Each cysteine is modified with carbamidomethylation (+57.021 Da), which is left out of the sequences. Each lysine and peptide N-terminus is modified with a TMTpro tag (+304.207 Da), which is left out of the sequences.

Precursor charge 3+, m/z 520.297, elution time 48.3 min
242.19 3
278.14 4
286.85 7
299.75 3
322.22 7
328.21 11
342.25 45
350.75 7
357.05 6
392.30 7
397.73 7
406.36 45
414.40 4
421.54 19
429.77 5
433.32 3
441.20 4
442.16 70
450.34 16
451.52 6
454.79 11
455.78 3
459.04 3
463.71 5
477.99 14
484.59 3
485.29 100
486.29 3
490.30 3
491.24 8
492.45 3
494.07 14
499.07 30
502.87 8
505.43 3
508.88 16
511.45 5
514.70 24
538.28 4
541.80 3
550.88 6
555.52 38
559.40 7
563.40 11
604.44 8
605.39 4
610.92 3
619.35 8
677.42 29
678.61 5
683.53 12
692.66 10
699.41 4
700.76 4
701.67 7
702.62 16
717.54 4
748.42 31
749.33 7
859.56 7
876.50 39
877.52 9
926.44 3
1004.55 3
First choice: HLQQANIQFR
Match confidence: 0.99
Modified residues: only the fixed ones
Explained intensity: 54%
Bond coverage: 8 of 9
Source protein: Cytoplasmic dynein 1 heavy chain 1 (Dync1h1, Q9JHU4)
Protein positions: 3533-3542
Taxon: Mus musculus
Measured neutral mass: 1557.869 Da
Peptide ends: one end was not made by the enzyme
Marked peaks: 322.22 is y2 | 342.25 is b3²⁺ | 406.36 is b4²⁺ | 414.40 is a1 | 442.16 is b5²⁺ | 450.34 is y3 | 451.52 is y3+i | 499.07 is b6²⁺ | 502.87 is y8²⁺ | 514.70 is prec-H2O³⁺ | 555.52 is b7²⁺ | 559.40 is y9²⁺ | 563.40 is y4 | 677.42 is y5 | 678.61 is y5+i | 683.53 is b3 | 748.42 is y6 | 749.33 is y6+i | 876.50 is y7 | 877.52 is y7+i | 1004.55 is y8

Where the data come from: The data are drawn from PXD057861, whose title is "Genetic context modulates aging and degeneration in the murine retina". Sample origin: Mus musculus. Conditions of this sample: material: retina; mixed conditions: nine mouse strains at 4, 12 and 18 months, both sexes, plus pooled carrier channel. Proteins were proteolysed with trypsin. Instrument and fragmentation method: Orbitrap Eclipse, CID. Fragments were measured at unit resolution, so match them within 0.5 m/z.